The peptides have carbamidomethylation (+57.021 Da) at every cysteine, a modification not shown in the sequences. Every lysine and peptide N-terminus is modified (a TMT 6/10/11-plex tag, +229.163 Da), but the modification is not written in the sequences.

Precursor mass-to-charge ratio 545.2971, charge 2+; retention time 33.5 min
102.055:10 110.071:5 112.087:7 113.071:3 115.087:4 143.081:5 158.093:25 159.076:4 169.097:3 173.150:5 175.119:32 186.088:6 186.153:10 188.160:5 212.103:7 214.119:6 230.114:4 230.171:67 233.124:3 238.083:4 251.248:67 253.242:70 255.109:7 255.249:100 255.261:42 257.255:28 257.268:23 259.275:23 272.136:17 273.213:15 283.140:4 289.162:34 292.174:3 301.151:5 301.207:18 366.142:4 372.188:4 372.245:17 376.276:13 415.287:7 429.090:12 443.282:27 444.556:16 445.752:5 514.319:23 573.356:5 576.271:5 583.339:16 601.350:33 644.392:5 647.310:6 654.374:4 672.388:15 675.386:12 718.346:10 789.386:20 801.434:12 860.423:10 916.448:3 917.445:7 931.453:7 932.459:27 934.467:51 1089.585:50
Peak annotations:
175.119 → y1 +R
289.162 → y2 +N
576.271 → y5 +SAE
647.310 → y6 +A
718.346 → y7 +A
789.386 → y8 +A
301.207 → b1 +A
372.245 → b2 +A
443.282 → b3 +A
514.319 → b4 +A
601.350 → b5 +S
672.388 → b6 +A
801.434 → b7 +E
158.093 → y1-NH3
272.136 → y2-NH3
583.339 → b5-H2O
654.374 → b6-H2O
273.213 → a1
415.287 → a3
573.356 → a5
644.392 → a6
1089.585 → precursor
212.103 → internal AAS-H2O
214.119 → internal AAA
230.114 → internal AAS
301.151 → internal AAAS
102.055 → Imm-E
112.087 → Imm-R-NH3
230.171 → intact tag
Candidate: AAAASAENR, probability 99%
Modifications: only the fixed ones
Monoisotopic mass: 1088.5777 Da
Share of listed intensity explained: 46%
Bonds covered: 8 of 8
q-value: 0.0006
Precursor neutral mass: 1088.580 Da
Order taken from the database: none

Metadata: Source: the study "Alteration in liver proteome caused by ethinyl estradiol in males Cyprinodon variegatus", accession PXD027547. Sample: Cyprinodon variegatus. The sample: run type: fraction series; material: liver; sex: male; TMT mix: 5 ethinyl estradiol 100 ng/L pools and 5 solvent control (DMSO) pools; time: 7 days exposure. Protein cleavage by trypsin. Instrument | LTQ Orbitrap Elite.